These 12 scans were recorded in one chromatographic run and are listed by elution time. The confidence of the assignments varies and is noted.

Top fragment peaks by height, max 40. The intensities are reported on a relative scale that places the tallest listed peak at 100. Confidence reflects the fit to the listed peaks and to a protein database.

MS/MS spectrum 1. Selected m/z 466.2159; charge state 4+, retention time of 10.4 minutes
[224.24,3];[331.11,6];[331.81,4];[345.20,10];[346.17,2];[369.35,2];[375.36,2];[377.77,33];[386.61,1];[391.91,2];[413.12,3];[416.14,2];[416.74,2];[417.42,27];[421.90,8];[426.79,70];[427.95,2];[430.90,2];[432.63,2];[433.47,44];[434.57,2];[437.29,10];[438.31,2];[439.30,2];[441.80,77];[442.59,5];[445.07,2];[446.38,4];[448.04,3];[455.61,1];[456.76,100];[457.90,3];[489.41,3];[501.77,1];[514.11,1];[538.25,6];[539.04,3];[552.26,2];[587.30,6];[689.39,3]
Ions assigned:
y7(2+)	426.79
y10(2+) +PGS[Phospho]	587.30
b5	689.39
b5(2+)	345.20
y7-98(2+)	377.77
y10-98(2+)	538.25
b8-98(2+) or y12(3+)	456.76
parent-98(4+)	441.80
Best hit: [TMT6plex]-AHGGHPGS[Phospho]PRGS[Phospho]LSR
Probability: 60%
Lower-ranked matches: [TMT6plex]-AHGGHPGS[Phospho]PRGSLS[Phospho]R (prob. 35%)
The fragments leave the site open.
Observed mass: 1860.834 Da

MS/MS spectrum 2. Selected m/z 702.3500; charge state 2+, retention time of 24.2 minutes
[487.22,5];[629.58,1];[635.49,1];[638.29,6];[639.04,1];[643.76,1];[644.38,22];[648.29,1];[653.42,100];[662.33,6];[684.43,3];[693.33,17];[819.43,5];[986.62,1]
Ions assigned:
y8	819.43
b3-98	487.22
parent-98(2+)	653.42
parent-18(2+)	693.33
Best hit: [TMT6plex]-TSS[Phospho]GGGGGTGK[TMT6plex]
Probability: 60%
Lower-ranked matches: [TMT6plex]-TS[Phospho]SGGGGGTGK[TMT6plex] (prob. 20%); [TMT6plex]-T[Phospho]SSGGGGGTGK[TMT6plex] (prob. 10%)
The fragments leave the site open.
Observed mass: 1402.685 Da

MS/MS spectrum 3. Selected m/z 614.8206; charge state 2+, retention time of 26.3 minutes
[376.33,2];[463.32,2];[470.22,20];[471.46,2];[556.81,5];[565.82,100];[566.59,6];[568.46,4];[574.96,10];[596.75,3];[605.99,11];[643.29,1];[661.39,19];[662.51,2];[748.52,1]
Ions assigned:
y1 +K[TMT6plex]	376.33
y2 +S	463.32
y4 +PT	661.39
b4	568.46
b4-98	470.22
parent-98(2+)	565.82
parent-18(2+)	605.99
y4+i	662.51
Best hit: [TMT6plex]-GGGS[Phospho]PTSK[TMT6plex]
Probability: 99%
Molecular formula: C43[13C]8H88N11[15N]2O19P | Observed mass: 1227.627 Da

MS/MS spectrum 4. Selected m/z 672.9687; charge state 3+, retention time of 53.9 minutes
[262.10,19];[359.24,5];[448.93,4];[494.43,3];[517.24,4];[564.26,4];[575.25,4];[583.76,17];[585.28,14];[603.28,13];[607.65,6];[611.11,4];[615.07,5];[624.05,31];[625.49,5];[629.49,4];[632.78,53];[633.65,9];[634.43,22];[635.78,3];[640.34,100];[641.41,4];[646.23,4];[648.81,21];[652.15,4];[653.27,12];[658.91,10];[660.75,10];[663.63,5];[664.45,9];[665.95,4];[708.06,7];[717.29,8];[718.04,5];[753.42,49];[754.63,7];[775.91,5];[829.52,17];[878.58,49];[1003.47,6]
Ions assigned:
y2 +SR	262.10
y5 +PED	603.28
y10(2+)	632.78
y12(2+) +PA	717.29
b1 +[TMT6plex]-E	359.24
b3 +PE	585.28
b5 +PA	753.42
b13(2+)	878.58
y9-18(2+)	575.25
y10-98(2+)	583.76
b10-98(2+)	658.91
b13-98(2+)	829.52
b9(2+) or y10-18(2+)	624.05
parent-98(3+)	640.34
Best hit: [TMT6plex]-EPEPAPPYHS[Phospho]PEDSR
Probability: 80%
Lower-ranked matches: [TMT6plex]-EPEPAPPY[Phospho]HSPEDSR (prob. 20%)
The fragments leave the site open.
Observed mass: 2015.884 Da

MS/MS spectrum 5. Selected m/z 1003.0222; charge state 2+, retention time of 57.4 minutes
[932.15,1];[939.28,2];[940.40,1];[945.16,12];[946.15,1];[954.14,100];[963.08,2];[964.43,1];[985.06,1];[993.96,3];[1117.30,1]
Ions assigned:
parent-98(2+)	954.14
parent-18(2+)	993.96
Best hit: [TMT6plex]-TLTSGSRES[Phospho]NISSK[TMT6plex]
Probability: 10%
Lower-ranked matches: [TMT6plex]-TLTSGSRESNIS[Phospho]SK[TMT6plex] (prob. 10%); [TMT6plex]-TLTSGS[Phospho]RESNISSK[TMT6plex] (prob. 10%); [TMT6plex]-TLTSGSRESNISS[Phospho]K[TMT6plex] (prob. 10%)
The fragments leave the site open.
Observed mass: 2004.030 Da

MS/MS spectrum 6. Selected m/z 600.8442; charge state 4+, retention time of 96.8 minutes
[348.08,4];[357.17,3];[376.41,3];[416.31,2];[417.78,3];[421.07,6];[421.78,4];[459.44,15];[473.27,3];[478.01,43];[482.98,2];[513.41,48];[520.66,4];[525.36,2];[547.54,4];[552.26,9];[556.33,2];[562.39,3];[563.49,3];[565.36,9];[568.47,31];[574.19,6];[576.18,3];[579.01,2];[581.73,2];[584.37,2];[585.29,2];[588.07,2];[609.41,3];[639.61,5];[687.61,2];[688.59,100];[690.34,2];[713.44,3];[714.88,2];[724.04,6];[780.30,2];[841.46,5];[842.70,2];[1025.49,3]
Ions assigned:
y1 +K[TMT6plex]	376.41
y2 +P	473.27
y8(2+)	688.59
y9(2+) +A	724.04
b2 +[TMT6plex]-AD	416.31
b5 +PTV	713.44
b6 +Q	841.46
b7(2+) +L	478.01
b8 +A	1025.49
y8-98(2+)	639.61
y4(2+) or y8(3+)	459.44
b8(2+) or b3	513.41
Best hit: [TMT6plex]-ADPTVQLAPS[Phospho]PPK[TMT6plex]SPK[TMT6plex]
Probability: 85%
Lower-ranked matches: [TMT6plex]-ADPTVQLAPSPPK[TMT6plex]S[Phospho]PK[TMT6plex] (prob. 15%)
The fragments leave the site open.
Molecular formula: C97[13C]12H182N22[15N]3O32P | Observed mass: 2399.348 Da

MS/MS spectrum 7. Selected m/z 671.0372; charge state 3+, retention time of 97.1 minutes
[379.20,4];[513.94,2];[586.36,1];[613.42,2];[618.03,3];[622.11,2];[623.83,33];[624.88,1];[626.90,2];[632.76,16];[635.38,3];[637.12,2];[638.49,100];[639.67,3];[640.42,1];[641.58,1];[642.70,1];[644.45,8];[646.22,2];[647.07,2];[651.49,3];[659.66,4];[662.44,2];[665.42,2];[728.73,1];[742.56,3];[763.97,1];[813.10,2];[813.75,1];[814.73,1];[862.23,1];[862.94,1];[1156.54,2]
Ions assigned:
y6	742.56
y11(2+)	662.44
b5(2+)	513.94
b7(2+) +QD	635.38
b3-98(2+)	379.20
parent-98(3+)	638.49
Best hit: [TMT6plex]-K[TMT6plex]TS[Phospho]GNQDEILVIR
Probability: 75%
Lower-ranked matches: [TMT6plex]-K[TMT6plex]T[Phospho]SGNQDEILVIR (prob. 20%)
The fragments leave the site open.
Observed mass: 2010.090 Da

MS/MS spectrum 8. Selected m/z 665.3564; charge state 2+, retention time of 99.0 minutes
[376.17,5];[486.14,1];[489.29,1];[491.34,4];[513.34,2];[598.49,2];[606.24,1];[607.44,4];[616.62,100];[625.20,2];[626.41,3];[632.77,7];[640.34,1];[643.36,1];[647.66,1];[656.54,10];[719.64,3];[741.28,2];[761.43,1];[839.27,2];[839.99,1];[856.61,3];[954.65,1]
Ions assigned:
y1 +K[TMT6plex]	376.17
y2 +D	491.34
y4 +LD	719.64
b3-98	513.34
b4-98	626.41
b6-98	856.61
parent-98(2+)	616.62
parent-18(2+)	656.54
Best hit: [TMT6plex]-TLS[Phospho]LDDK[TMT6plex]
Probability: 55%
Lower-ranked matches: [TMT6plex]-T[Phospho]LSLDDK[TMT6plex] (prob. 40%)
The fragments leave the site open.
Observed mass: 1328.698 Da

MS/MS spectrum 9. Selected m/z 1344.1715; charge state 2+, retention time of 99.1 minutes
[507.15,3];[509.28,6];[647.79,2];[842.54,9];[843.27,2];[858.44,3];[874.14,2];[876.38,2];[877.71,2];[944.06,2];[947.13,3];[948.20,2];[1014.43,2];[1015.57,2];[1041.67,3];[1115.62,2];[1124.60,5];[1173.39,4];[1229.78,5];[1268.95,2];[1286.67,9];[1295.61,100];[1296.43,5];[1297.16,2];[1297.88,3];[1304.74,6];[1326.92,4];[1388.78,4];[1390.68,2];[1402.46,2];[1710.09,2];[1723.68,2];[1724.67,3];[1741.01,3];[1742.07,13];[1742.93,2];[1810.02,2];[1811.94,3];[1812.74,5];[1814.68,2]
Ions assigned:
y8	842.54
y12	1229.78
y17	1741.01
y18 +A	1811.94
y23(2+)	1173.39
b3-98	509.28
b6-18	858.44
parent-98(2+)	1295.61
Best hit: [TMT6plex]-LPS[Phospho]PTAAPQQSASQATPVTQGQGR
Probability: 90%
Molecular formula: C107[13C]4H185N33[15N]O41P | Observed mass: 2686.328 Da

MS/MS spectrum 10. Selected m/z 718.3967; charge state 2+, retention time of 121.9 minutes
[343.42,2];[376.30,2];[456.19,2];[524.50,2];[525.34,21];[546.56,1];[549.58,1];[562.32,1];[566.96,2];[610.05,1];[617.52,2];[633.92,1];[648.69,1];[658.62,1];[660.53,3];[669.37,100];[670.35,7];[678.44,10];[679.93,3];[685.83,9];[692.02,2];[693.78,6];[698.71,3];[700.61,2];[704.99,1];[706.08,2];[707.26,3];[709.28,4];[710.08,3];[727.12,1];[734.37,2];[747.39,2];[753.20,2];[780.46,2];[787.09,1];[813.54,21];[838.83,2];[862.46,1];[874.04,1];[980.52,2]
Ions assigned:
y9	813.54
b1 +[TMT6plex]-L	343.42
b3-98	525.34
parent-98(2+)	669.37
Best hit: [TMT6plex]-LLS[Phospho]PVAAASAAR
Probability: 90%
Molecular formula: C57[13C]4H108N16[15N]O20P | Observed mass: 1434.779 Da

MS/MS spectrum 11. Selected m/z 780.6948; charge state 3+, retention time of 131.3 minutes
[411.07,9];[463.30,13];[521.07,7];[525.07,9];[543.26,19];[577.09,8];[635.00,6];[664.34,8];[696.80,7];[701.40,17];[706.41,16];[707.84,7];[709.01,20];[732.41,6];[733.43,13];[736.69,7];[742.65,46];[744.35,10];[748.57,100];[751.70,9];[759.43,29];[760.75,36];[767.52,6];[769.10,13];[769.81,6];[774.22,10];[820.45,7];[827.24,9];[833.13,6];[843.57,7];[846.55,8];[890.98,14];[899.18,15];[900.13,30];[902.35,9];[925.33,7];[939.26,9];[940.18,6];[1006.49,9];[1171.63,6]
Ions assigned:
y2 +S[Phospho]K[TMT6plex]	543.26
y3 +Y	706.41
y4 +N	820.45
y4(2+)	411.07
y6 +GE	1006.49
b4	664.34
b12(2+)	760.75
y11-98(2+)	733.43
b5-18	759.43
a6	846.55
Best hit: [TMT6plex]-FAESLPSDEEGENYS[Phospho]K[TMT6plex]
Probability: 60%
Lower-ranked matches: [TMT6plex]-FAESLPSDEEGENY[Phospho]SK[TMT6plex] (prob. 25%)
The fragments leave the site open.
Observed mass: 2339.063 Da

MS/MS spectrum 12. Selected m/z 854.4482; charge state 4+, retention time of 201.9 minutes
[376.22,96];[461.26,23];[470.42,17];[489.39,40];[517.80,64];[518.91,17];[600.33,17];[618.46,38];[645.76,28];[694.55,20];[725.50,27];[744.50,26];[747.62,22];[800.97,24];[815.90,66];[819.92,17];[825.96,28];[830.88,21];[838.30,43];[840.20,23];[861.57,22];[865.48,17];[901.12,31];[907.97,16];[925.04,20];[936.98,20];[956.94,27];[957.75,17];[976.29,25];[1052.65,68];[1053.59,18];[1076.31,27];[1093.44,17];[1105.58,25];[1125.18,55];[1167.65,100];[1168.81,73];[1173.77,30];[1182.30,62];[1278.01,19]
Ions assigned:
y1 +K[TMT6plex]	376.22
y2 +L	489.39
y3 +E	618.46
y4 +E	747.62
y5 +N	861.57
y17(2+)	1076.31
y19(2+) +DP	1182.30
b5	725.50
b6 +I	838.30
b7(2+) +T	470.42
b8 +I	1052.65
b9 +D	1167.65
b22(2+)	1278.01
y3-18	600.33
b14-98(2+)	815.90
b15(2+) or b16-98(2+)	907.97
y15(2+) or b16(2+)	956.94
b8+i	1053.59
b9+i	1168.81
Best hit: [TMT6plex]-ADLPVITIDPAS[Phospho]PQSPESVDLVNEELK[TMT6plex]
Probability: 70%
Lower-ranked matches: [TMT6plex]-ADLPVITIDPASPQS[Phospho]PESVDLVNEELK[TMT6plex] (prob. 15%)
The fragments leave the site open.
Observed mass: 3413.764 Da

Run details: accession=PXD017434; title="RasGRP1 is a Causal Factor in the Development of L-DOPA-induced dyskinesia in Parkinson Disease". The sample derives from Mus musculus. Sample details: material: striatum; treatment: L-DOPA; extract: phosphopeptide enrichment (Fe-NTA). Protein digestion was performed with trypsin. Tandem mass spectra were obtained on Orbitrap Fusion by means of CID fragmentation. Low-resolution MS/MS; allow 0.5 m/z on fragment masses.